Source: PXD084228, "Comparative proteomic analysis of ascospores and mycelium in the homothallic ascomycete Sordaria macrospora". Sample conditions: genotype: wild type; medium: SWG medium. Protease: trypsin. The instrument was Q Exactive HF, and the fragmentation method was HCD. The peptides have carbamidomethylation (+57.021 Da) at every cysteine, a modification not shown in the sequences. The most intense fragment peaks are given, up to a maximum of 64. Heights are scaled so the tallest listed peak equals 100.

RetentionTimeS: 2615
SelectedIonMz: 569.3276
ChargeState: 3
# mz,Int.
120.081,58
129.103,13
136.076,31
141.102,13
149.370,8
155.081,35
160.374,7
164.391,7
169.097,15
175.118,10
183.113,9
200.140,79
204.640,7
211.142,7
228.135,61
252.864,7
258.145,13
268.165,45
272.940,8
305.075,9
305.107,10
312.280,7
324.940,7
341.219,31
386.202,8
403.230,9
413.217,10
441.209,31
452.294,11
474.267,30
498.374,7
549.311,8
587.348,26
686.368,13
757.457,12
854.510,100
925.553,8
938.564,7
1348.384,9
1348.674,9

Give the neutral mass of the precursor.
1704.961 Da, found by subtracting 1.00728 from the m/z and multiplying the difference by 3.

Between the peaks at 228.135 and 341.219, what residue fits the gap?
Here the gap is 113.084, a match for leucine or isoleucine (L/I) with its residue mass of 113.084.

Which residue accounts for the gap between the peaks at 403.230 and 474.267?
A residue mass of 71.037, that of alanine (A), matches the observed gap of 71.037.

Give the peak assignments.
403.230 y3 +QQK; 474.267 y4 +A; 587.348 y5 +I; 757.457 y7 +GL; 854.510 y8 +P; 925.553 y9 +A; 228.135 b2 +NI; 341.219 b3 +L; 129.103 y1-H2O; 258.145 y2-NH3; 386.202 y3-NH3; 200.140 a2; 141.102 int(PA-CO); 155.081 int(PG); 169.097 int(PA); 211.142 int(LP); 268.165 int(PGL); 441.209 int(PASNA)

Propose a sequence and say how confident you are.
NILPASNAAPGLIAQQK, near certain, 99%

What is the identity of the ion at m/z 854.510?
For m/z 854.510, the assignment is y8: the last 8 residues (PGLIAQQK), charge 1+.

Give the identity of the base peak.
Identity of m/z 854.510: y8 - the last 8 residues (PGLIAQQK), charge 1+.